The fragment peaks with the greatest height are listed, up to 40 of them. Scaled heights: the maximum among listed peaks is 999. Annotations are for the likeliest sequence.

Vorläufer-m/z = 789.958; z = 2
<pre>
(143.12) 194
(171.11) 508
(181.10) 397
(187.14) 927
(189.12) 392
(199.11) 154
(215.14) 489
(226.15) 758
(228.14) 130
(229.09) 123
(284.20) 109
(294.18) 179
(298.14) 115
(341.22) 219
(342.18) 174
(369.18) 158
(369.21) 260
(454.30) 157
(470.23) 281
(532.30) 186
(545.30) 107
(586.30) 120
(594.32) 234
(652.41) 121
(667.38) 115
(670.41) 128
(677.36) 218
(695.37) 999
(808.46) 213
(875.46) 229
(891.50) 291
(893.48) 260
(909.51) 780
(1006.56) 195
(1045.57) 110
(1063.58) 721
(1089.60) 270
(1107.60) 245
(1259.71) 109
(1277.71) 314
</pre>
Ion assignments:
- y2-H2O, 171.11
- internal-TP-H2O, 181.10
- a2, 187.14
- y2, 189.12
- internal-TP, 199.11
- b2, 215.14
- internal-PK, 226.15
- internal-GLG, 228.14
- a3, 284.20
- b3-H2O, 294.18
- internal-PAE, 298.14
- y4-H2O, 341.22
- internal-PAEA, 369.18
- internal-PTLG, 369.21
- internal-PAEAT, 470.23
- b11-H2O 2+, 545.30
- internal-PKPAEA, 594.32
- y7-H2O, 652.41
- y7, 670.41
- b8, 808.46
- b9-H2O, 891.50
- b9, 909.51
- b10, 1006.56
- b11-H2O, 1089.60
- b11, 1107.60
- b13-H2O, 1259.71
- b13, 1277.71
Assignment: TLPKPAEATPTLGLGL
ID confidence: 0.90
Competing matches: none found
Molecular formula: C72H123N17O22
Monoisotopic mass: 1577.9029 Da
Matched intensity: 69%
Species: Caenorhabditis elegans
Residues whose order the peaks leave open: T1-L2, P3-A8, L12-G13, G15-L16

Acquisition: The material is from Caenorhabditis elegans. Sample conditions: strain: syp-4::ha(ie29); gfp::cosa-1(meIs8); genotype: HA-tagged SYP-4, GFP-tagged COSA-1; material: meiotic nuclei from germline; time: young adult (48 hours after L1); medium: peptone-enriched nematode growth medium with E. coli OP50; treatment: bait: anti-HA antibody (SYP-4::HA); extract: anti-HA immunoprecipitation, in-gel digestion. For digestion, chymotrypsin was used.